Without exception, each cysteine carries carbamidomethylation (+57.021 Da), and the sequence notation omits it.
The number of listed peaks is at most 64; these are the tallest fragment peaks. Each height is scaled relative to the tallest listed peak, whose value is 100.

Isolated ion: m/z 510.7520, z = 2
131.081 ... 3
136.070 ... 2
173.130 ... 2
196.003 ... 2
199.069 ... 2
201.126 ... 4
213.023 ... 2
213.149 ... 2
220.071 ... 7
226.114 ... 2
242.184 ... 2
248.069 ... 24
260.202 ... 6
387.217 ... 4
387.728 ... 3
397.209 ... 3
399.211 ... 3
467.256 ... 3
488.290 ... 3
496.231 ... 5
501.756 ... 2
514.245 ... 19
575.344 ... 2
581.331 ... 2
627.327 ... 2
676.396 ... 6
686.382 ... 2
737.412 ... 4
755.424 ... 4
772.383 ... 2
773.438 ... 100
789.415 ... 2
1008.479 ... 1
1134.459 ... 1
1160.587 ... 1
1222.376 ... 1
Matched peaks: y2 at 260.202; y4 at 488.290; y5 at 575.344; y6 at 676.396; y7 at 773.438; y7++ at 387.217; y8++ at 467.256; b2 at 248.069; y2-H2O at 242.184; y7-H2O at 755.424; a2 at 220.071; prec-H2O++ at 501.756; internal SL-CO at 173.130; internal SL at 201.126; internal PTSLD at 514.245; internal PTSLDI at 627.327
Shortlist:
- SCPTSLDIK | high
Modified residues: only the fixed ones; Elemental formula: C42H73N11O16S; Mass error: -6.2 ppm; Intensity explained: 80%; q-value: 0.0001; Observed mass: 1019.489 Da

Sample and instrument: Proteins were cut into peptides with trypsin.